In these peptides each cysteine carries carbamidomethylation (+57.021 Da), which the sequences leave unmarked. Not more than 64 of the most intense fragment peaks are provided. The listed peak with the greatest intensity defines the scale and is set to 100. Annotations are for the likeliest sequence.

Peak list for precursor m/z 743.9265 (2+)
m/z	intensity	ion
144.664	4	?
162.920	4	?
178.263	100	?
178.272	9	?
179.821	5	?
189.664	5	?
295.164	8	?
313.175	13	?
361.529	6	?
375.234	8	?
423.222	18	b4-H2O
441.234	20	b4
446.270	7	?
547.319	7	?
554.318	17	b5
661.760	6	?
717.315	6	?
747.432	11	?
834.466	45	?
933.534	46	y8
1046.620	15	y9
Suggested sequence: LPETITPRGPLHR
Assignment confidence: uncertain, 60%
Lower-ranked matches: anything else (uncertain, 40%)
Measured neutral mass: 1485.838 Da

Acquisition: The sample: organism: Papio (baboon). The protease used was trypsin. The measurements used Orbitrap Fusion Lumos as the mass spectrometer and HCD for fragmentation.